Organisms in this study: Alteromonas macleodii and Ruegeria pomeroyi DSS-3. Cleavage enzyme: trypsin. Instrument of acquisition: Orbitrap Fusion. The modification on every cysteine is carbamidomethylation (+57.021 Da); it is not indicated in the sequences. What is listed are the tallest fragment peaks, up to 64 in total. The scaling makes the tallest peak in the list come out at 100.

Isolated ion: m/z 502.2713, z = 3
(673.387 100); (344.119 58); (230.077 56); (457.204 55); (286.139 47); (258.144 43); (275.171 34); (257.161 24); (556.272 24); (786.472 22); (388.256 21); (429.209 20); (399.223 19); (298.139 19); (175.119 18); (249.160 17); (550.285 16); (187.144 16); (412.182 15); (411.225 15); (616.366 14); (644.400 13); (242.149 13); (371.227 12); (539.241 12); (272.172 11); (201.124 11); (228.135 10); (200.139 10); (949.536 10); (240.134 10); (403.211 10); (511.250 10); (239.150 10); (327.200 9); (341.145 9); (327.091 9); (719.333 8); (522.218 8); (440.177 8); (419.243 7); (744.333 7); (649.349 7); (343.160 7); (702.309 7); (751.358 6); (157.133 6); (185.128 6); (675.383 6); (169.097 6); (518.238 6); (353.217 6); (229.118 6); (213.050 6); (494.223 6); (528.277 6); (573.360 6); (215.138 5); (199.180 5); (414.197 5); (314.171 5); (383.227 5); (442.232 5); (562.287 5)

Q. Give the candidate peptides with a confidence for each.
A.
1. NDNIVYIGDLIQK, probability 99%

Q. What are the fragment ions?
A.
- internal NI-CO, 200.139
- internal DL-CO, 201.124
- b2-NH3, 213.050
- internal NI, 228.135
- internal DL, 229.118
- b2, 230.077
- internal IQ, 242.149
- y2-H2O, 257.161
- y2-NH3, 258.144
- y2, 275.171
- internal IGD, 286.139
- b3-NH3, 327.091
- internal NIV, 327.200
- internal DNI, 343.160
- b3, 344.119
- y3-NH3, 371.227
- y3, 388.256
- internal IGDL, 399.223
- a4, 429.209
- b4-NH3, 440.177
- internal DNIV, 442.232
- b4, 457.204
- a5, 528.277
- b5-NH3, 539.241
- b5, 556.272
- y5, 616.366
- y6, 673.387
- b6-NH3, 702.309
- b6, 719.333
- y7, 786.472
- y8, 949.536

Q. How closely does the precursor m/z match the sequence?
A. We calculate m/z 502.2717, so the error is -0.8 ppm.

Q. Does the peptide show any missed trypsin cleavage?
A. Missed cleavages: none.